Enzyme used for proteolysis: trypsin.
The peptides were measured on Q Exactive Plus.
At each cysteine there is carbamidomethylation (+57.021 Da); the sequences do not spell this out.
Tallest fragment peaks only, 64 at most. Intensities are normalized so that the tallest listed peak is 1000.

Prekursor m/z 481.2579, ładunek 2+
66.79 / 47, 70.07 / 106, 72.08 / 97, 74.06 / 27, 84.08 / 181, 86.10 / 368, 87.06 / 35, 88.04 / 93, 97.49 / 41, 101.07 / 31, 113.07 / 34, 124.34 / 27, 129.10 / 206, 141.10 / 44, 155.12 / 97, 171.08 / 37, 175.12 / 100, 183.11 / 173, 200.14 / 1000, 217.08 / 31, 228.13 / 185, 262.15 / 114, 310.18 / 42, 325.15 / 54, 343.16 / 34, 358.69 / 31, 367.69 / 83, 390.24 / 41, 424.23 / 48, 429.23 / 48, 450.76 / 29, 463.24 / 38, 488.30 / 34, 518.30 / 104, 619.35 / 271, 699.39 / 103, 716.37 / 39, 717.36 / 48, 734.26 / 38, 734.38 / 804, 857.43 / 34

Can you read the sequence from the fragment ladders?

For the precursor at m/z 481.2579 in charge state 2+, the neutral mass is 960.501 Da.

y ladder (C-terminus first), start = water + proton (19.018):
y1 175.12: +156.10 = R
y2 262.15: +87.03 = S
y3 390.24: +128.09 = K
y4 518.30: +128.06 = Q
y5 619.35: +101.05 = T
y6 734.38: +115.03 = D
Intact peptide (MH+) less the final y ion: 227.13 = a gap, perhaps A + R, or L/I + N, or Q + V

The b ladder begins at 1.007 (a proton) and is read from the N-terminus:
b2 228.13: +227.12 = a gap, perhaps A + R, or L/I + N, or Q + V
b3 343.16: +115.03 = D

Result: [227.12 Da]DTQKSR, incomplete where a mass is shown.

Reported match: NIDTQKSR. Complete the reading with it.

Gap 227.12 -> NI (227.127)
Calculated mass 960.499 Da; observed 960.501 Da.

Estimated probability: 0.99
Peak assignments:
* 74.06 = T immonium
* 84.08 = K-NH3 immonium
* 86.10 = L/I immonium
* 87.06 = a1
* 88.04 = D immonium
* 101.07 = Q immonium
* 175.12 = y1
* 200.14 = a2
* 217.08 = int(DT)
* 228.13 = b2
* 262.15 = y2
* 310.18 = y5^2
* 325.15 = b3-H2O
* 343.16 = b3
* 358.69 = y6-H2O^2
* 367.69 = y6^2
* 390.24 = y3
* 424.23 = y7^2
* 518.30 = y4
* 619.35 = y5
* 716.37 = y6-H2O
* 734.38 = y6